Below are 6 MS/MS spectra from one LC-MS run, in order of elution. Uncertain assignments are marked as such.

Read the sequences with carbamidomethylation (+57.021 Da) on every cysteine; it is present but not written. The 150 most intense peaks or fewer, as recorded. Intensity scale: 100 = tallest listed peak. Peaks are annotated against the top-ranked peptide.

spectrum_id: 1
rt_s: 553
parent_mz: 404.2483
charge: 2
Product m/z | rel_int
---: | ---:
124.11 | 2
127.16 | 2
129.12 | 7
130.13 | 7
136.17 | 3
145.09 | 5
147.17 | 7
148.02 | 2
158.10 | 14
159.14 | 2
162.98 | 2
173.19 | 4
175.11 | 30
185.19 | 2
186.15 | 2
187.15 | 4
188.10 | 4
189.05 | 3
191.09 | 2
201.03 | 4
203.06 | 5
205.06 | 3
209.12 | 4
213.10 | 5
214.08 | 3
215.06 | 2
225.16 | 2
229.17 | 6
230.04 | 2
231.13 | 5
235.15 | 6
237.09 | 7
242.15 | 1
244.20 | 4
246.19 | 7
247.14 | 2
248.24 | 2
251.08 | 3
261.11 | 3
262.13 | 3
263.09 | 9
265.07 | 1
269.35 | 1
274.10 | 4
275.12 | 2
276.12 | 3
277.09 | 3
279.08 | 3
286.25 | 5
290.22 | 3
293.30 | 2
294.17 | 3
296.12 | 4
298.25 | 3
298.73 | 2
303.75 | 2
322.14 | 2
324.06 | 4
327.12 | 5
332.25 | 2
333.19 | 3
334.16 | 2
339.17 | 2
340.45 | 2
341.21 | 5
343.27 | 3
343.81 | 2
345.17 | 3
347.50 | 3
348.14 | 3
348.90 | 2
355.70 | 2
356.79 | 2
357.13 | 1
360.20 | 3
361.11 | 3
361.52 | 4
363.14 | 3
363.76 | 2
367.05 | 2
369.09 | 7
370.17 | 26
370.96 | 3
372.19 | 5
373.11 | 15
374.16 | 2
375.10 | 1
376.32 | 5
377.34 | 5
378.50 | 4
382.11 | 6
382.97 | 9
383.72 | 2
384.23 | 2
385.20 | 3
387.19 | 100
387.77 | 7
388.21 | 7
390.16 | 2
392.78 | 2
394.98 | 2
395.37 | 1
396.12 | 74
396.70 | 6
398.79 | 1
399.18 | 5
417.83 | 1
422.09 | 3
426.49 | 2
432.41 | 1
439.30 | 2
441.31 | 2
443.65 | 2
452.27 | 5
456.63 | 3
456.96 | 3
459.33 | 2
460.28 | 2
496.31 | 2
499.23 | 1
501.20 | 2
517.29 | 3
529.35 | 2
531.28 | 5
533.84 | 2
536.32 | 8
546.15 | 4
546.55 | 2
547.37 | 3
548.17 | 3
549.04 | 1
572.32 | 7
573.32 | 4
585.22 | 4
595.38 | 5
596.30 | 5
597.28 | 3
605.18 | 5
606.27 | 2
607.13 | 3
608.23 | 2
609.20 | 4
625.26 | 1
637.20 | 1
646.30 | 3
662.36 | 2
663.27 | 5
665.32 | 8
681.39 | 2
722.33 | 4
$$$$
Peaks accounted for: nothing assigned
Leading candidate: unidentified

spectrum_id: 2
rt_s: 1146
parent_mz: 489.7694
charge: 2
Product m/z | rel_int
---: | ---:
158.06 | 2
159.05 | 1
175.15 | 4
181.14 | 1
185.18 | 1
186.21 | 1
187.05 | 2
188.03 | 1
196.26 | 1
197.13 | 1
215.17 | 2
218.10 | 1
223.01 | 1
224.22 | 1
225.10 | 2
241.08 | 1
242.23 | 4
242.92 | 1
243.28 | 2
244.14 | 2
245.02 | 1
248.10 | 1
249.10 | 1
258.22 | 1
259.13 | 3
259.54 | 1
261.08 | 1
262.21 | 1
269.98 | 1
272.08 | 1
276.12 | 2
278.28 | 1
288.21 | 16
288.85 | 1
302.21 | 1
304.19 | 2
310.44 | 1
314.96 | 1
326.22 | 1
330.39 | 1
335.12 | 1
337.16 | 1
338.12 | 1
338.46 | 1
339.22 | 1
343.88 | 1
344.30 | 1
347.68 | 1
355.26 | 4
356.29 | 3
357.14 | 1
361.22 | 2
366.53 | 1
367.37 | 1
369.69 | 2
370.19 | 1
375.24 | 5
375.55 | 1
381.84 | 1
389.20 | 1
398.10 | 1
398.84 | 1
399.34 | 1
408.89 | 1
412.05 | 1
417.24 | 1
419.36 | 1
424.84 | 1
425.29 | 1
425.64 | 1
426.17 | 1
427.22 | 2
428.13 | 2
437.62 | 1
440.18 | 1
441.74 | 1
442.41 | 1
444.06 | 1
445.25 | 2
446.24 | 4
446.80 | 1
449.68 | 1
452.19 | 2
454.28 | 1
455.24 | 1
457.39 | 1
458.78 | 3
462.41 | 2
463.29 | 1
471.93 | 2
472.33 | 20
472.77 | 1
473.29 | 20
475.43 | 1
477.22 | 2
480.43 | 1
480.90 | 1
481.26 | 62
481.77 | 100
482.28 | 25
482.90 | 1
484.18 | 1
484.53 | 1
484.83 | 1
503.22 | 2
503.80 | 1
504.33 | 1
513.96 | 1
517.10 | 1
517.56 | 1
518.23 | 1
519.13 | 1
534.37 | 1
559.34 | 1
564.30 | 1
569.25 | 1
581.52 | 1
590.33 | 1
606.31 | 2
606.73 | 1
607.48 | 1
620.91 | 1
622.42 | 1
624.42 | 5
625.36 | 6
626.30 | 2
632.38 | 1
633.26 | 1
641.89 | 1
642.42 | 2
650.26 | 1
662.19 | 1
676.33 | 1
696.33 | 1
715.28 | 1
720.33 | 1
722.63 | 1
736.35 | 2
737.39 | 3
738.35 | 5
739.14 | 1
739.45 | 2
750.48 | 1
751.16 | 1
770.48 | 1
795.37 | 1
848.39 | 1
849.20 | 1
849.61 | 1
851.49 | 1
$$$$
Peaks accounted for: nothing assigned
Leading candidate: no confident match

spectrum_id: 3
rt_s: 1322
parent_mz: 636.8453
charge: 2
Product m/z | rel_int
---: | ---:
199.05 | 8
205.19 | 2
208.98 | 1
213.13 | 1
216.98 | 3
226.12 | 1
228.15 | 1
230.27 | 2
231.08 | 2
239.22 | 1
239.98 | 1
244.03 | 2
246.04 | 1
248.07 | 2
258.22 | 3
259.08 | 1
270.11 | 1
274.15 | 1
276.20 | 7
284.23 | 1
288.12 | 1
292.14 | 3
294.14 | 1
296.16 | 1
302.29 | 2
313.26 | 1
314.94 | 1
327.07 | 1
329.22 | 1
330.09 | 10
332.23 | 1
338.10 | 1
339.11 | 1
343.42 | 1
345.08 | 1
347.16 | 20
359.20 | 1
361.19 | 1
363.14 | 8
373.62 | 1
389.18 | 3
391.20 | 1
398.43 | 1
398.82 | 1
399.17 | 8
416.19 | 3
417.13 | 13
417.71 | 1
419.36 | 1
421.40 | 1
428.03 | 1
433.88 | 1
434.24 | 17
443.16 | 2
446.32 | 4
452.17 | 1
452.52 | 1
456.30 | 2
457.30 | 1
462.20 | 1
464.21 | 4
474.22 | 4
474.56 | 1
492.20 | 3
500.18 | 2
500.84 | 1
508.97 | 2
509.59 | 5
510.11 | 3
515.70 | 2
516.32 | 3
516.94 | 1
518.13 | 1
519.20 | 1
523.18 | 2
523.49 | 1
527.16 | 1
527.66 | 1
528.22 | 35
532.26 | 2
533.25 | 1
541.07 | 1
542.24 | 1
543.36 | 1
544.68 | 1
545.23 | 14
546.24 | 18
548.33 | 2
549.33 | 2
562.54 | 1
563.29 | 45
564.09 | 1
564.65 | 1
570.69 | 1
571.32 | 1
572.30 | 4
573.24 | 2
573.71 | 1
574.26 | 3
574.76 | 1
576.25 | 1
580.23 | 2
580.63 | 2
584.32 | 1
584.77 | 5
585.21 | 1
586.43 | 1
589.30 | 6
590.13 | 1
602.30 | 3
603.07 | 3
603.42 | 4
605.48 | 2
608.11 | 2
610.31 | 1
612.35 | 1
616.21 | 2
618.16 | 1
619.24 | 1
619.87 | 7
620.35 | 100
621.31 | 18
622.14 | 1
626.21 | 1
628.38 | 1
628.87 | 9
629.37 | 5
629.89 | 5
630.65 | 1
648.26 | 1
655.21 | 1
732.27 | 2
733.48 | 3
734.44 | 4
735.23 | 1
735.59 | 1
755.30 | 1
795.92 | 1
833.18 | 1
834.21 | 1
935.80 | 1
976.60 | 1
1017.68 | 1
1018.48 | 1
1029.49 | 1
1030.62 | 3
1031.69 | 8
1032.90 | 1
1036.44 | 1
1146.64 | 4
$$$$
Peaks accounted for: nothing assigned
Leading candidate: no reliable match

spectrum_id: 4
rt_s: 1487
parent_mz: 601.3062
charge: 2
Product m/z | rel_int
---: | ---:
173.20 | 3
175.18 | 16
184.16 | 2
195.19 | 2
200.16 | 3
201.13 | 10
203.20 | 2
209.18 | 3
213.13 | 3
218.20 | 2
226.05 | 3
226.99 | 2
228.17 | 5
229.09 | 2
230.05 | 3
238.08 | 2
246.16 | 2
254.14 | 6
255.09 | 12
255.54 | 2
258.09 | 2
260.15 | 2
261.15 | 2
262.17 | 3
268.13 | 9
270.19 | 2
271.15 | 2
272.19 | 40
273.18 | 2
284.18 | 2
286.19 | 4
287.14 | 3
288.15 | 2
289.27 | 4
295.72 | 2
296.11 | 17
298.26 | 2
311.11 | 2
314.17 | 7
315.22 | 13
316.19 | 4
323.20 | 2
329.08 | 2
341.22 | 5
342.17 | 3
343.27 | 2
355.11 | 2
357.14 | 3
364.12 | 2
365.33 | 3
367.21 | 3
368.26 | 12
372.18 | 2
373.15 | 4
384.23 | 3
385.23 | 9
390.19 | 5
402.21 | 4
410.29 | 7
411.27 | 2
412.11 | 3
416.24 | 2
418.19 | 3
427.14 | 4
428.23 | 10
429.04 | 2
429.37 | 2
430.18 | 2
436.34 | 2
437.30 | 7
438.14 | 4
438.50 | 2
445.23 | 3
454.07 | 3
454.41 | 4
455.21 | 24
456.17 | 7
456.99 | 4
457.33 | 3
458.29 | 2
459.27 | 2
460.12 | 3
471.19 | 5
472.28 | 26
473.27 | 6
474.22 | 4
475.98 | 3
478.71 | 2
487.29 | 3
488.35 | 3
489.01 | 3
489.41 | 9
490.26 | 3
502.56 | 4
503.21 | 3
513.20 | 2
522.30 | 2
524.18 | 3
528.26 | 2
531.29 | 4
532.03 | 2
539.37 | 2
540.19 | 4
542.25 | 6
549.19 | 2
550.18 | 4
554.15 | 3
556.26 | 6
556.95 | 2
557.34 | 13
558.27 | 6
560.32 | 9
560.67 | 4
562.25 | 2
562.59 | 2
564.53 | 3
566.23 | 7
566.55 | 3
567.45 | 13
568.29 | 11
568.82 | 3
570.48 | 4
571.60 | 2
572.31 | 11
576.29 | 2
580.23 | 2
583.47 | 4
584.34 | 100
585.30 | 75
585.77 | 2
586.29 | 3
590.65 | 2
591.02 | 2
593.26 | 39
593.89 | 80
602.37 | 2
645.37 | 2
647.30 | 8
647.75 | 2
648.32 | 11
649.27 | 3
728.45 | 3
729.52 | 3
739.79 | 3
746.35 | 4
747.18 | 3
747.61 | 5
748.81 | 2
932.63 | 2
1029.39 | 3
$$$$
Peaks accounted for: y1+ (175.18); b3-H2O+ (268.13); b3+ (286.19); b4-H2O+ (355.11); b4+ (373.15); y4+ (572.31); p-NH3++ (593.26)
Leading candidate: ADVSWAHFLR - 0.45; alternatively anything else - 0.55

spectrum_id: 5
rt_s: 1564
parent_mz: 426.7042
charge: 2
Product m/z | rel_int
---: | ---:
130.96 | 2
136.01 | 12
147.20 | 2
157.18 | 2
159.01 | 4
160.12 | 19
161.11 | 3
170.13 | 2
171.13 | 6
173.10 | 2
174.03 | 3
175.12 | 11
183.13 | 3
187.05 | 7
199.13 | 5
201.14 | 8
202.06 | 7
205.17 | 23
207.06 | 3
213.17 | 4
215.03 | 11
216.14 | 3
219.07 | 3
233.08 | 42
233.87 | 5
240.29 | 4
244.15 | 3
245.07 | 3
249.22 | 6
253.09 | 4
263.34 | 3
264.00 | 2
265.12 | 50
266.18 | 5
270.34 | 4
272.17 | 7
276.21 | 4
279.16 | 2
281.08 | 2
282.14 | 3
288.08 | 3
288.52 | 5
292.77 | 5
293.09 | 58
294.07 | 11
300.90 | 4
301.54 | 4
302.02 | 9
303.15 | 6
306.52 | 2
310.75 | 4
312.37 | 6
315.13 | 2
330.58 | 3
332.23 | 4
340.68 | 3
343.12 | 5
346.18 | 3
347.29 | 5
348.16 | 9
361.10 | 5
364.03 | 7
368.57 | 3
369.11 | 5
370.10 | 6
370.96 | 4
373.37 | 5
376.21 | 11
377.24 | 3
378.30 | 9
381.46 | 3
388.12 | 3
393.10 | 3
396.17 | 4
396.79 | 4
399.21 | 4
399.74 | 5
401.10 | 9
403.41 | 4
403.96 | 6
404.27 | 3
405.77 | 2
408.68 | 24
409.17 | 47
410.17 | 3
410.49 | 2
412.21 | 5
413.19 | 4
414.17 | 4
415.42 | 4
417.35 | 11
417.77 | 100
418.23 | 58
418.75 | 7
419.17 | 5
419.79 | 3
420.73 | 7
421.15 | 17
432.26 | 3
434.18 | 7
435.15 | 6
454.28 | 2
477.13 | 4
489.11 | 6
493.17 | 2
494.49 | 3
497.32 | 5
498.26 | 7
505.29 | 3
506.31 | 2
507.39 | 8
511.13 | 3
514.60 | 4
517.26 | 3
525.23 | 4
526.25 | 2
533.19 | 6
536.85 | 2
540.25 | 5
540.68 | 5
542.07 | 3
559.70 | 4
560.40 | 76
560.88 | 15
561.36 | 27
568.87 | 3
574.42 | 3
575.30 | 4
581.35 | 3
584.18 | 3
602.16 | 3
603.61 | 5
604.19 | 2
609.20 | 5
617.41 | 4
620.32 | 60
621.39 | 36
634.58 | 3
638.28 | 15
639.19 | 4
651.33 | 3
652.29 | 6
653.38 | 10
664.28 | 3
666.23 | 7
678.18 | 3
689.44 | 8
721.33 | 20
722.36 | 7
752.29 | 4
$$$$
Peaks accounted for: y1+ (175.12); a2+ (205.17); b2-H2O+ (215.03); b2+ (233.08); b3-H2O+ (302.02); b4-H2O+ (401.10); p-H2O++ (417.77); y3+ (434.18); y5+ (620.32); y6+ (721.33); y6+ M+1 (722.36)
Leading candidate: MTSVMQR - 0.90
Matched intensity: 23% | Protein: Nop domain-containing protein (AB1Y20_019106, A0AB34JTI6) | Species: Prymnesium parvum | Stretches of unproven order: S3-V4, M5-Q6

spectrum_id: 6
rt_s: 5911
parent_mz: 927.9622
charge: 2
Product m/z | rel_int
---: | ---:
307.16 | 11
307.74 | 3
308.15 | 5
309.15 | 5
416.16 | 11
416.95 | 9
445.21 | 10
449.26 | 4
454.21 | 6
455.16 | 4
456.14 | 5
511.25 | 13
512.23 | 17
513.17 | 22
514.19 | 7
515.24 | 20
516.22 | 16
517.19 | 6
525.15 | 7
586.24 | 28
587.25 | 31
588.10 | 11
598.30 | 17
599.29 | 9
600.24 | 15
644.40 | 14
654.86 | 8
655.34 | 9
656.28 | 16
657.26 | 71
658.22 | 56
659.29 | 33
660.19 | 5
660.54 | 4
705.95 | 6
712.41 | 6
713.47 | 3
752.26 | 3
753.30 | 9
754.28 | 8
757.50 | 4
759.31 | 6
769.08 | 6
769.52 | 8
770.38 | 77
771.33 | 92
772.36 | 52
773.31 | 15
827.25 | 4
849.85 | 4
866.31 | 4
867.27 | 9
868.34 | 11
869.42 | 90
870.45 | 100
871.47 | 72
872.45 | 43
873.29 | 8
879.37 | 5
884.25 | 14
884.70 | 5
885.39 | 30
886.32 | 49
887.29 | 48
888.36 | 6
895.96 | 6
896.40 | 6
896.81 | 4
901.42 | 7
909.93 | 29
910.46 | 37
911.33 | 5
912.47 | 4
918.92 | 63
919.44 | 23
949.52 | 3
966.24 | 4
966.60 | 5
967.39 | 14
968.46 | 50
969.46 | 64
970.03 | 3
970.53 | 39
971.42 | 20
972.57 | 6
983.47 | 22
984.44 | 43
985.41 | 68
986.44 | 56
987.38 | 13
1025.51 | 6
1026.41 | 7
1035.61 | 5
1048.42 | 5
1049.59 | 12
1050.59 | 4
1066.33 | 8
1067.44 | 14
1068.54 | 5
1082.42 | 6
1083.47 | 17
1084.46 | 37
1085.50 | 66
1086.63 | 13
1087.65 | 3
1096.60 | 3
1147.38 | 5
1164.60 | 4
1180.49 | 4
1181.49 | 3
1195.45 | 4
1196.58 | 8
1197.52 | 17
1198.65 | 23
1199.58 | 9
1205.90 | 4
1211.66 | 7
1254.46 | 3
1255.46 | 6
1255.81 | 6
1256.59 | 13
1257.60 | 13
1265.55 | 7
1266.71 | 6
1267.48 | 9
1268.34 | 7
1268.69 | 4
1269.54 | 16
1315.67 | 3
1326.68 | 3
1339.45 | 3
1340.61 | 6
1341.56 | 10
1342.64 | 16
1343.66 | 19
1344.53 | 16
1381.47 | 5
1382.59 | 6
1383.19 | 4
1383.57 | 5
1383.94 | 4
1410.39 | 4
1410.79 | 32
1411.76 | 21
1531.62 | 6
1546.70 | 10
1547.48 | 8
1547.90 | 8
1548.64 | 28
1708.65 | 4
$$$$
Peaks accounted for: nothing assigned
Leading candidate: unknown

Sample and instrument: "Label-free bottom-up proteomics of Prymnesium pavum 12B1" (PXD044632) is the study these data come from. Sample: Prymnesium parvum. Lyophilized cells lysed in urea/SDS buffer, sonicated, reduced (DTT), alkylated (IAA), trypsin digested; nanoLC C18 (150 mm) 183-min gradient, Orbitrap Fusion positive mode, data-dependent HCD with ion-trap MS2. Sample details: strain: 12B1; material: lyophilized cell pellet; extract: tryptic peptides (urea/SDS lysate). The digesting enzyme was trypsin. Precursors were fragmented using CID; instrument: Orbitrap Fusion. MS2 resolution: low (0.5 m/z tolerance).